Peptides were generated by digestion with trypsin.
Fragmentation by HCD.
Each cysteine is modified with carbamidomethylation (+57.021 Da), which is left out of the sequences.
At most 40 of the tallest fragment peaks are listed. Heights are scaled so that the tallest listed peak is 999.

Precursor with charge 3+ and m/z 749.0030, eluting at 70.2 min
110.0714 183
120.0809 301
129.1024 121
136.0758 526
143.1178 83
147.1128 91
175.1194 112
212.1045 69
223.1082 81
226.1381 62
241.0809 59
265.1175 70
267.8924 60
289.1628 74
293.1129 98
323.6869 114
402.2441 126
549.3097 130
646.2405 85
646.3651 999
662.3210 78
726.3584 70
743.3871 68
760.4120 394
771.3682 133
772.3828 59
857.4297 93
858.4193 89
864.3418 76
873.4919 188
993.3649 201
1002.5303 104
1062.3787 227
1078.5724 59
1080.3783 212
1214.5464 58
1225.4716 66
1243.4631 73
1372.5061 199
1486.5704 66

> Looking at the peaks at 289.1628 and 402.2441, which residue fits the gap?
They sit 113.0813 apart, and that matches leucine or isoleucine (L/I) (residue mass 113.0841).

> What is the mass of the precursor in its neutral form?
2243.987 Da = 3 × (m/z − 1.00728).

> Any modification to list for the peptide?
None.

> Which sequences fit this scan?
#1 YESHESMESYELNPFINR	firm

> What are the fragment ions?
175.1194 y1
289.1628 y2
402.2441 y3
549.3097 y4
646.3651 y5
323.6869 y5 2+
760.4120 y6
873.4919 y7
1002.5303 y8
293.1129 b2
646.2405 b5
993.3649 b8
1080.3783 b9
1243.4631 b10
1372.5061 b11
743.3871 y6-NH3
1062.3787 b9-H2O
265.1175 a2
212.1045 internal NP
110.0714 H immonium
120.0809 F immonium
136.0758 Y immonium